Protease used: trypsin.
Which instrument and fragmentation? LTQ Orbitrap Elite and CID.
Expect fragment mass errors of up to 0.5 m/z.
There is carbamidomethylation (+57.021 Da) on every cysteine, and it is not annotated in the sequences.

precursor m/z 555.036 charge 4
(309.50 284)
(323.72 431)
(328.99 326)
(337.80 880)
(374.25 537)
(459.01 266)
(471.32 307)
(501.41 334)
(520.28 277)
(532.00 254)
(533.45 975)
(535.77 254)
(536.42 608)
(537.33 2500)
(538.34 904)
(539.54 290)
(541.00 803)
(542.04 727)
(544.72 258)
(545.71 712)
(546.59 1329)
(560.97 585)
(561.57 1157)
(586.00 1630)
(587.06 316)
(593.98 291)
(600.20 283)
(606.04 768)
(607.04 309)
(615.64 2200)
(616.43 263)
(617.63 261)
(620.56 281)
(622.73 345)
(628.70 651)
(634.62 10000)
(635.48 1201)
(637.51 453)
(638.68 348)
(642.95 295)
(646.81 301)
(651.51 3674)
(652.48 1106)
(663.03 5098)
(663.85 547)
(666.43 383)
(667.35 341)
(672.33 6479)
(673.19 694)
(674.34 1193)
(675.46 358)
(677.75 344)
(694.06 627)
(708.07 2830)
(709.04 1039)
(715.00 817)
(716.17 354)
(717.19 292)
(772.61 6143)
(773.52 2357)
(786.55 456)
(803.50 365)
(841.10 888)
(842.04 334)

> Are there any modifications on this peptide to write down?
No, there is none to report.

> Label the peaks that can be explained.
374.25  y4
537.33  y5 +Y
674.34  y6 +H
337.80  y6(2+)
803.50  y7 +E
586.00  b10(2+)
651.51  b11(2+) +M
708.07  b12(2+) +L
772.61  b13(2+) +E
841.10  b14(2+) +H
615.64  b15(3+) +Y
634.62  b16(3+) +G
672.33  b17(3+) +I
715.00  b18(3+) +K
538.34  y5 13C
675.46  y6 13C

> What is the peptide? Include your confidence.
FRGREPQLDAMLEHYGIKG
Assignment confidence: almost certain

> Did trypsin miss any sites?
Missed cleavage count: 3; located after R2, R4 and K18.